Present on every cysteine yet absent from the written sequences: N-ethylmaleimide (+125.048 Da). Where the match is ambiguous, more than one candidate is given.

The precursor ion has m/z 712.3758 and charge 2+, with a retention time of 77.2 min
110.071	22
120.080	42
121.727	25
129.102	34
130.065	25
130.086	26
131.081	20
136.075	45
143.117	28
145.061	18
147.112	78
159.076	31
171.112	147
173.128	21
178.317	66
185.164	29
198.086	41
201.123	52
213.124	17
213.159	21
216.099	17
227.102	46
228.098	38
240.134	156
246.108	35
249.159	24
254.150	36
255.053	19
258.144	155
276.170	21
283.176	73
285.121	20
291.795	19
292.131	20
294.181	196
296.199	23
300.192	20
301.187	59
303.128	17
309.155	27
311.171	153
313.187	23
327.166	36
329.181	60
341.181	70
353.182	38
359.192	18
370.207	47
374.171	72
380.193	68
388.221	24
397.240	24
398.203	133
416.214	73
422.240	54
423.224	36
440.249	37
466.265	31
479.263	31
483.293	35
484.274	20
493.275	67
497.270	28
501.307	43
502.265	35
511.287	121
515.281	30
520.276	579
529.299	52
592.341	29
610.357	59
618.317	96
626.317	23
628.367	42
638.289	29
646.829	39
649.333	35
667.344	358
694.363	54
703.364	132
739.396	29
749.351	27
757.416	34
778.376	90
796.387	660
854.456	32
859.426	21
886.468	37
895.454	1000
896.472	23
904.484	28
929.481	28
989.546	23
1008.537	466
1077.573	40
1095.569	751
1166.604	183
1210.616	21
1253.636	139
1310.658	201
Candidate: LGSASLVEFPEFK 99%
PTMs: none
Formula: C67H102N14O20
Theoretical neutral mass: 1422.7395 Da
Mass error: -1.7 ppm
Share of listed intensity explained: 82%
Backbone bonds with an ion: 12 of 12
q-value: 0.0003
Precursor neutral mass: 1422.737 Da
Order not fixed by the main ion series: none
Identified fragments: imm F (120.08); y(1)-H2O+ (129.10); y(1)-NH3+ (130.09); internal-SA-CO (131.08); a(2)+ (143.12); internal-GS (145.06); y(1)+ (147.11); internal-SA (159.08); b(2)+ (171.11); internal-SL-CO (173.13); internal-LV-CO (185.16); internal-GSA-H2O (198.09); internal-SL (201.12); internal-LV (213.16); internal-GSA (216.10); internal-PE (227.10); internal-SAS-H2O (228.10); b(3)-H2O+ (240.13); internal-SAS (246.11); b(3)+ (258.14); y(2)-H2O+ (276.17); y(2)+ (294.18); internal-SLV (300.19); a(4)+ (301.19); internal-GSAS (303.13); b(4)-H2O+ (311.17); b(4)+ (329.18); internal-SASL (359.19); internal-EFP (374.17); a(5)+ (388.22); b(5)-H2O+ (398.20); b(5)+ (416.21); y(3)+ (423.22); y(4)-H2O+ (502.27); b(6)-H2O+ (511.29); y(4)+ (520.28); b(6)+ (529.30); b(7)-H2O+ (610.36); y(11)-H2O++ (618.32); b(7)+ (628.37); y(12)-H2O++ (646.83); y(5)-H2O+ (649.33); y(5)+ (667.34); prec-H2O++ (703.36); b(8)-H2O+ (739.40); y(6)-H2O+ (778.38); y(6)+ (796.39); b(9)-H2O+ (886.47); y(7)+ (895.45); b(9)+ (904.48); y(8)+ (1008.54); y(9)+ (1095.57); y(10)+ (1166.60); y(11)+ (1253.64); y(12)+ (1310.66)

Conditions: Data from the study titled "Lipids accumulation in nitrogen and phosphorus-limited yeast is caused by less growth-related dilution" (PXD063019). Species in the dataset: Yarrowia lipolytica and Rhodotorula toruloides. Conditions of this sample: strain: IFO0880; material: cells; method: label-free data-dependent acquisition, Orbitrap Fusion Lumos. The peptides result from digestion with trypsin. MS2 fragmentation method: HCD.